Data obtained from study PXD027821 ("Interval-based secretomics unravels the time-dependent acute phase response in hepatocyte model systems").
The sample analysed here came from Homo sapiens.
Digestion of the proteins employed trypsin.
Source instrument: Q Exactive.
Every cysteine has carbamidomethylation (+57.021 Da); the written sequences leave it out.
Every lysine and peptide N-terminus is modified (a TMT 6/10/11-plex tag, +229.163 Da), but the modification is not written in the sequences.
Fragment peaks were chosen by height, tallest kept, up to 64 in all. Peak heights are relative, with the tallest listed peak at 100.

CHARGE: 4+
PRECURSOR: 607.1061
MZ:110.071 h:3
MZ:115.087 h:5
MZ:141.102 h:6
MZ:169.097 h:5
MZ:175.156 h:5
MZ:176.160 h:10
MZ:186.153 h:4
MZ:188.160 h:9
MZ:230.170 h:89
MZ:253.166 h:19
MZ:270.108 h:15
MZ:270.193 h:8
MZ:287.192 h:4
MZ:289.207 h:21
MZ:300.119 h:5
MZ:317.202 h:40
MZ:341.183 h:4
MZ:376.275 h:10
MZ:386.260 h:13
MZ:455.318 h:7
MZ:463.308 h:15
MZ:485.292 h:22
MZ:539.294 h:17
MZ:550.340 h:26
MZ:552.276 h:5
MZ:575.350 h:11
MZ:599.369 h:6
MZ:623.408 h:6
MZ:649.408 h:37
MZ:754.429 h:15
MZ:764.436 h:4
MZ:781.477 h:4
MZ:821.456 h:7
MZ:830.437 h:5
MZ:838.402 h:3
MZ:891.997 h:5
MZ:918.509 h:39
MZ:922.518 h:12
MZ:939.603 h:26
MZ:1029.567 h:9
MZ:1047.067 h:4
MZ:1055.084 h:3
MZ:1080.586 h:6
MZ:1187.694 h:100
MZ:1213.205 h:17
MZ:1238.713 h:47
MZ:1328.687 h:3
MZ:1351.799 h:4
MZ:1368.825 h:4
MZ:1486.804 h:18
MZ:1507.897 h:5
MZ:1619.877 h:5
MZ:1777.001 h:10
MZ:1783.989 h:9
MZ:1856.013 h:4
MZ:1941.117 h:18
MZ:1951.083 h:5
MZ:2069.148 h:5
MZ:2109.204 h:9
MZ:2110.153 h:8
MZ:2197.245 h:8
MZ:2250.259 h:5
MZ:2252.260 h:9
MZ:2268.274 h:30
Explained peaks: 141.102: internal PA-CO; 169.097: internal PA; 230.170: tag ion; 270.108: internal PGD; 270.193: internal LR; 289.207: a1; 300.119: internal PSD; 317.202: b1; 376.275: y1; 386.260: a2; 455.318: internal PK; 463.308: y2; 485.292: b3; 550.340: y3; 623.408: internal PAPK; 649.408: y4; 754.429: internal PKPSD; 764.436: y5; 821.456: y6; 918.509: y7; 939.603: b5; 1187.694: y9; 1213.205: parent^2; 1238.713: b8; 1351.799: b9; 1486.804: y12; 1507.897: b10; 1777.001: b13; 1941.117: y14; 2109.204: y16
Candidates: {"SPAPKPSDLRPGDVSSK": "99%"}
Chemical formula: C98[13C]12H184N25[15N]3O32; Precursor error: +0.3 ppm; Bond coverage: 12 of 16; Protein: Caldesmon (CALD1, Q05682); Location: 759-775; Protein's organism: Homo sapiens; Observed mass: 2424.395 Da; Residues the ladder does not order: P2-A3, P4-K5, P6-D8